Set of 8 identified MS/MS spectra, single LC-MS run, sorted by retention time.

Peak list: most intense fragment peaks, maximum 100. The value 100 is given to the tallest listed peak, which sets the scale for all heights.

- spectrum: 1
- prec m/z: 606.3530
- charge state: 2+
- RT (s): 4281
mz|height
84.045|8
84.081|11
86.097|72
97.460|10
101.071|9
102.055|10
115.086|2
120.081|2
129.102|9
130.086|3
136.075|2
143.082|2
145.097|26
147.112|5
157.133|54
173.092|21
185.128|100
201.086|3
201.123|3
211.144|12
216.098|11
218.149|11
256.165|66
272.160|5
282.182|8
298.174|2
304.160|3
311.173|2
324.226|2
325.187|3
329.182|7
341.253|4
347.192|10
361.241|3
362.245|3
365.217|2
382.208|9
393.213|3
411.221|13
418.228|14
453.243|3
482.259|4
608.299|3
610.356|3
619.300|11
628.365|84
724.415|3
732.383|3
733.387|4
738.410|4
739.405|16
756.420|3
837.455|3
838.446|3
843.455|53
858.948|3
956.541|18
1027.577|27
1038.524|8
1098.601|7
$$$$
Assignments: 147.11 -> y(1) +K, 218.15 -> y(2) +A, 347.19 -> y(3) +E, 418.23 -> y(4) +A, 628.37 -> y(6) +PL, 756.42 -> y(7) +Q, 843.46 -> y(8) +S, 956.54 -> y(9) +L, 1027.58 -> y(10) +A, 185.13 -> b(2) +LA, 256.17 -> b(3) +A, 129.10 -> y(1)-18, 130.09 -> y(1)-17, 201.12 -> y(2)-17, 329.18 -> y(3)-18, 610.36 -> y(6)-18, 738.41 -> y(7)-18, 157.13 -> a(2), 115.09 -> int. AA-28, 143.08 -> int. AA, 173.09 -> int. AE-28, 201.09 -> int. AE, 211.14 -> int. PL, 216.10 -> int. SQ, 272.16 -> int. ALS, 282.18 -> int. PLA, 411.22 -> int. PLAE, 482.26 -> int. PLAEA, 84.05 -> E-18 immonium, 84.08 -> K-17 immonium, 86.10 -> L/I immonium, 101.07 -> Q immonium, 102.06 -> E immonium
Proposed peptide: LAALSQPLAEAK, high
Protein: HIRAN domain-containing protein (CHLRE_03g184100v5, A0A2K3DXX7); Protein's organism: Chlamydomonas reinhardtii; Observed mass: 1210.691 Da

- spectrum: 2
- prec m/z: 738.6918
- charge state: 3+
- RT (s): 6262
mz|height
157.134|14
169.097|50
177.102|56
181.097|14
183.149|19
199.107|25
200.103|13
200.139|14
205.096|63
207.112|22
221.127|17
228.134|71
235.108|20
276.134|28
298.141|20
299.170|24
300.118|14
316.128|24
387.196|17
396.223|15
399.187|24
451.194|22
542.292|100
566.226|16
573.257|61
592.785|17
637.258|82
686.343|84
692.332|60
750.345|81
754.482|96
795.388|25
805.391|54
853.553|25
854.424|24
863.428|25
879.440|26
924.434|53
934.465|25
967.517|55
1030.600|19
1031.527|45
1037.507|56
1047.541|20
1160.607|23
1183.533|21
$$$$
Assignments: 451.19 -> y(3) +M[+15.9949]ER, 566.23 -> y(4) +D, 637.26 -> y(5) +A, 750.35 -> y(6) +L, 863.43 -> y(7) +I, 934.47 -> y(8) +A, 1031.53 -> y(9) +P, 228.13 -> b(3) +GGI, 299.17 -> b(4) +A, 396.22 -> b(5) +P, 1183.53 -> b(12), 387.20 -> y(3)-64, 686.34 -> y(6)-64, 967.52 -> y(9)-64, 200.14 -> a(3), 298.14 -> int. EPA, 300.12 -> int. PDS, 399.19 -> int. PDSV
Proposed peptide: GGIAPDSVVEEEPAILADM[+15.9949]ER, high
Protein: Amidohydrolase-related domain-containing protein (CHLRE_16g679150v5, A8J3T4); Protein's organism: Chlamydomonas reinhardtii; Observed mass: 2213.054 Da
Further peaks fit a co-eluting peptide: GFAYIEFDSVEAK/2 at m/z 738.35, with 205.10 -> b(2), 276.13 -> b(3), 795.39 -> y(7), 924.43 -> y(8), 1037.51 -> y(9)

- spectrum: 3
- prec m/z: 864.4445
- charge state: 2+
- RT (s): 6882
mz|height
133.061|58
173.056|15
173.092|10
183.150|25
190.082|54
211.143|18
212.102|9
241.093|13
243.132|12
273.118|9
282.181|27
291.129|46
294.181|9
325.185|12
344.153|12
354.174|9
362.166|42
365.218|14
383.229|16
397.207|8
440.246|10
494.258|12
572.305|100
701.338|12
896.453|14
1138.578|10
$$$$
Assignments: 133.06 -> y(1) +N, 190.08 -> y(2) +G, 291.13 -> y(3) +T, 362.17 -> y(4) +A, 572.31 -> y(6) +PI, 701.34 -> y(7) +E, 173.06 -> y(2)-17, 273.12 -> y(3)-18, 344.15 -> y(4)-18, 241.09 -> b(3)-18, 354.17 -> b(4)-18, 896.45 -> b(9)-18, 1138.58 -> b(11)-18, 173.09 -> int. AT, 183.15 -> int. PI-28, 211.14 -> int. PI, 243.13 -> int. IE, 282.18 -> int. PIA, 383.23 -> int. PIAT, 440.25 -> int. PIATG
Proposed peptide: GNSIQTIEALEPIATGN, fairly high
Protein: Small nuclear ribonucleoprotein G (CHLRE_13g566050v5, A8HRS8); Protein's organism: Chlamydomonas reinhardtii; Observed mass: 1726.874 Da

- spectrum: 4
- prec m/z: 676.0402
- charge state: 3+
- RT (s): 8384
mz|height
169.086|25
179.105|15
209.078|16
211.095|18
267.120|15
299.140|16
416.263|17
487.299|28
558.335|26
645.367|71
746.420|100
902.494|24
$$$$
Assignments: 416.26 -> y(4), 487.30 -> y(5) +A, 558.34 -> y(6) +A, 645.37 -> y(7) +S, 746.42 -> y(8) +T
Proposed peptide: FDLGLLHGLGSAVTSAALAGR, fairly high
Protein: Alpha-2-macroglobulin domain-containing protein (CHLRE_16g677205v5, A0A2K3CVV5); Protein's organism: Chlamydomonas reinhardtii; Observed mass: 2025.099 Da

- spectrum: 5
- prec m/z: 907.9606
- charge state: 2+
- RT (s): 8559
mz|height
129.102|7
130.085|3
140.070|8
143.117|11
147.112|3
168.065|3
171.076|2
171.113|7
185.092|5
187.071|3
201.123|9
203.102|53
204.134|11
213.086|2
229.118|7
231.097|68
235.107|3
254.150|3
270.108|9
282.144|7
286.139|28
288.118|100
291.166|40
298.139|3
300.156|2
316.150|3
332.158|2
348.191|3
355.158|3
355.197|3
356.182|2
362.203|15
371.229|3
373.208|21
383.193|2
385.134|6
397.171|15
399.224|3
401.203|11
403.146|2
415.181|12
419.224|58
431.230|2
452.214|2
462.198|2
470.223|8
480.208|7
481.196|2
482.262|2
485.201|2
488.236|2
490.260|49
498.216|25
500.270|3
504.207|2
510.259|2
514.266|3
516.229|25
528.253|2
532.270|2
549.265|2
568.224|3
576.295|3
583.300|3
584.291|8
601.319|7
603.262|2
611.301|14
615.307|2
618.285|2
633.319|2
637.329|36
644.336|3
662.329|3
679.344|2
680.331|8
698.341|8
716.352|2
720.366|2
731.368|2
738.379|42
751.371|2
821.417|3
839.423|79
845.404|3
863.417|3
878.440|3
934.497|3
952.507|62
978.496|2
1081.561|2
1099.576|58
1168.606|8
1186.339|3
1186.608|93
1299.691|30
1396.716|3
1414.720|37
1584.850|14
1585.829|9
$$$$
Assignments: 147.11 -> y(1) +K, 204.13 -> y(2) +G, 291.17 -> y(3) +S, 362.20 -> y(4) +A, 419.22 -> y(5) +G, 490.26 -> y(6) +A, 637.33 -> y(7) +F, 738.38 -> y(8) +T, 839.42 -> y(9) +T, 952.51 -> y(10) +L, 1099.58 -> y(11) +F, 1186.61 -> y(12) +S, 1299.69 -> y(13) +L, 1414.72 -> y(14) +D, 231.10 -> b(2) +TE, 288.12 -> b(3) +G, 401.20 -> b(4) +L, 516.23 -> b(5) +D, 863.42 -> b(8) +LSF, 129.10 -> y(1)-18, 130.09 -> y(1)-17, 720.37 -> y(8)-18, 821.42 -> y(9)-18, 934.50 -> y(10)-18, 1081.56 -> y(11)-18, 1168.61 -> y(12)-18, 213.09 -> b(2)-18, 270.11 -> b(3)-18, 383.19 -> b(4)-18, 498.22 -> b(5)-18, 611.30 -> b(6)-18, 698.34 -> b(7)-18, 845.40 -> b(8)-18, 203.10 -> a(2), 373.21 -> a(4), 488.24 -> a(5), 143.12 -> int. GL-28, 171.11 -> int. GL, 187.07 -> int. EG, 201.12 -> int. LS, 229.12 -> int. LD, 235.11 -> int. SF, 282.14 -> int. EGL-18, 286.14 -> int. GLD, 298.14 -> int. DLS-18, 300.16 -> int. EGL, 316.15 -> int. DLS, 348.19 -> int. LSF, 399.22 -> int. GLDL, 415.18 -> int. EGLD
Proposed peptide: TEGLDLSFLTTFAGASGK, high
Observed mass: 1813.907 Da

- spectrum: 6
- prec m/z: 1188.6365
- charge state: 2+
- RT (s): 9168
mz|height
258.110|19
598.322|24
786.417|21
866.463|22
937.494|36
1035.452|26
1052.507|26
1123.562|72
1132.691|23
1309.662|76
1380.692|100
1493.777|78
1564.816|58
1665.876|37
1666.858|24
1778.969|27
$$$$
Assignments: 937.49 -> y(8), 1052.51 -> y(9) +D, 1123.56 -> y(10) +A, 1309.66 -> y(12) +SV, 1380.69 -> y(13) +A, 1493.78 -> y(14) +L, 1564.82 -> y(15) +A, 1665.88 -> y(16) +T, 1778.97 -> y(17) +L, 598.32 -> b(6), 866.46 -> b(9)-17, 258.11 -> int. QE
Proposed peptide: LVQEGALTALASVADSSQDLFLK, fairly high
Protein: TOG domain-containing protein (CHLRE_14g633750v5, A0A2K3CZ10); Protein's organism: Chlamydomonas reinhardtii; Observed mass: 2375.258 Da

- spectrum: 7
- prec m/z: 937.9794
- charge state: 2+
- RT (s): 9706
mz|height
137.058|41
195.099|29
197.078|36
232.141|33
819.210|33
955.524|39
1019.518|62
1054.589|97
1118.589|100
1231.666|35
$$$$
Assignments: 232.14 -> y(2) +GR, 1019.52 -> y(9), 1118.59 -> y(10) +V, 1231.67 -> y(11) +L, 955.52 -> y(9)-64, 1054.59 -> y(10)-64
Proposed peptide: DQSAELLVAVEM[+15.9949]VLEGR, fairly high
Protein: Uncharacterized protein (CHLRE_01g037650v5, A0A2K3E7B0); Protein's organism: Chlamydomonas reinhardtii; Observed mass: 1873.944 Da

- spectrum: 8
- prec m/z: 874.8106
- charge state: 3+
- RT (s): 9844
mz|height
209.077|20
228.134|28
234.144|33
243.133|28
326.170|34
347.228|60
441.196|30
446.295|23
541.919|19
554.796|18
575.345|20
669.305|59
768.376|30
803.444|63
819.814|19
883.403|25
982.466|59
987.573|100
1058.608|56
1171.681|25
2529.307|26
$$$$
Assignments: 234.14 -> y(2) +SK, 347.23 -> y(3) +I, 446.30 -> y(4) +V, 575.35 -> y(5) +E, 803.44 -> y(7) +DL, 987.57 -> y(9) +LA, 1058.61 -> y(10) +A, 1171.68 -> y(11) +L, 768.38 -> b(7), 883.40 -> b(8) +D, 982.47 -> b(9) +V, 228.13 -> int. IN, 243.13 -> int. LE, 326.17 -> int. DPL, 441.20 -> int. DPLD, 669.31 -> int. PLDDID
Proposed peptide: VDPLDDIDVINLELALADLEVISK, fairly high
Protein: Obg-like ATPase 1 (CHLRE_13g562150v5, A0A2K3CYZ7); Protein's organism: Chlamydomonas reinhardtii; Observed mass: 2621.410 Da

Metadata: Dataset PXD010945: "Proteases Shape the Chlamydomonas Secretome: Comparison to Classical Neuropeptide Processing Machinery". Sample origin: Chlamydomonas reinhardtii. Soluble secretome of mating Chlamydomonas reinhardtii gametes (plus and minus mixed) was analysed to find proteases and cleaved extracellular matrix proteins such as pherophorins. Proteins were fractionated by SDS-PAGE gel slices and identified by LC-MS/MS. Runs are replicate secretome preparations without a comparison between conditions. Conditions of this sample: material: soluble secretome of mating gametes; extract: SDS-PAGE gel slice, tryptic digest. For digestion, trypsin was used. MS used: Orbitrap Fusion.